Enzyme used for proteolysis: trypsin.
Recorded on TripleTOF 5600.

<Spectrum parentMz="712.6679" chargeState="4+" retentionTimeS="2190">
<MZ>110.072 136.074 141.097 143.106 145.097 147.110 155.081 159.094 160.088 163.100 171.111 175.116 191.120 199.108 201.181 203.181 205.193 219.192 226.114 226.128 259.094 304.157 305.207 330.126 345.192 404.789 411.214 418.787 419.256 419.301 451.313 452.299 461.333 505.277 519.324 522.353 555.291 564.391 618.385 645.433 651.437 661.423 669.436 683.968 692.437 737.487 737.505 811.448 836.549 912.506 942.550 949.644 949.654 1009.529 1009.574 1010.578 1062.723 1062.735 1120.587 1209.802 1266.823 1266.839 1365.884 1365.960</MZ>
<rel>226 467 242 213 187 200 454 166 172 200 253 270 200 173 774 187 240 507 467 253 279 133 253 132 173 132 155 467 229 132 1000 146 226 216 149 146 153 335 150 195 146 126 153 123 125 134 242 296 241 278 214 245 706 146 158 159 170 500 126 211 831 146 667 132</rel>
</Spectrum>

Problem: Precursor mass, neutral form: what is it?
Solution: Mass (neutral) 2846.642 Da, computed as (m/z − 1.00728) × 4.

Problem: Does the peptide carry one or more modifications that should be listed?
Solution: Yes. To report: an iTRAQ 8-plex tag on the N-terminus, an iTRAQ 8-plex tag on K1, carbamidomethylation on C15 and an iTRAQ 8-plex tag on K18.

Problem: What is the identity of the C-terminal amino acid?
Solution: K (lysine).

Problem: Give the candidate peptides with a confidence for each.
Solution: [iTRAQ8plex]-K[iTRAQ8plex]VIIFGVPGAFTPTC[Carbamidomethyl]SLK[iTRAQ8plex]
Conf.: 99%
Close rivals: nothing close

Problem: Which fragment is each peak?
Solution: y(1) = 451.313, b(3) = 949.654, b(7) = 1365.884, b(4) = 1062.735, b(2)^2+ = 418.787, int PGA = 226.114, y(2) = 564.391, y(4) = 811.448, y(5) = 912.506, cleaved tag = 305.207, b(1) = 737.505, y(6)^2+ = 505.277, b(5) = 1209.802, b(14)-NH3^2+ = 1010.578, y(6) = 1009.574, y(3) = 651.437, b(6) = 1266.839

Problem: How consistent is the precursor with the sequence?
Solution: The expected m/z is 712.6788, making the error -15.3 ppm.

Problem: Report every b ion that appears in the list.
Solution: b1, b2, b3, b4, b5, b6 and b7.

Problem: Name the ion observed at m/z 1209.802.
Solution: m/z 1209.802 is assigned as b(5), that is, the first 5 residues (KVIIF), charge 1+.

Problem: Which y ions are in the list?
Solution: y1, y2, y3, y4, y5 and y6.